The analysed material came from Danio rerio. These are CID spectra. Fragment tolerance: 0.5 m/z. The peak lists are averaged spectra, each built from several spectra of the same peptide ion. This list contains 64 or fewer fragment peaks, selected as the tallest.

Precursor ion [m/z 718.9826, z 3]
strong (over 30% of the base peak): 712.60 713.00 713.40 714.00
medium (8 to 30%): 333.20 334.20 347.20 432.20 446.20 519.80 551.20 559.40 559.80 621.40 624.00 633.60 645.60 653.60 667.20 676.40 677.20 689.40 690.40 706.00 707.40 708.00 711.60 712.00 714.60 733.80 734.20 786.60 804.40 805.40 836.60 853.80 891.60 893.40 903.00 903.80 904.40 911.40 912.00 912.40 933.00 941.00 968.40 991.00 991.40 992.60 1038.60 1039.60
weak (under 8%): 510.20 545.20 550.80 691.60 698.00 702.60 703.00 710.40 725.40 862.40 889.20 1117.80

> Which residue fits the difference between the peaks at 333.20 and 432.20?
Gap of 99.00 observed, consistent with residue mass 99.07 for valine (V).

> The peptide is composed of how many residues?
It contains 19 residues.

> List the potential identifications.
HC(cam)SVFASNDVFSDPC(cam)VGTR
Match probability: 0.99

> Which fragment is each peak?
333.20 is y3; 432.20 is y4; 510.20 is b9 2+; 519.80 is y9 2+; 559.40 is b10 2+; 676.40 is b12 2+; 689.40 is y6; 690.40 is y6 M+1; 713.00 is p-H2O 3+; 733.80 is b13 2+; 804.40 is y7; 805.40 is y7 M+1; 836.60 is y15 2+; 862.40 is b15 2+; 891.60 is y8; 912.00 is b16 2+; 991.00 is b18 2+; 1038.60 is y9; 1039.60 is y9 M+1

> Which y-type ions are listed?
y3, y4, y6, y7, y8, y9 and y15.

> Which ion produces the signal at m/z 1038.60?
The peak at m/z 1038.60 is the ion y9, which here means the last 9 residues (FSDPCVGTR), charge 1+.

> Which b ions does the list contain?
b9, b10, b12, b13, b15, b16 and b18.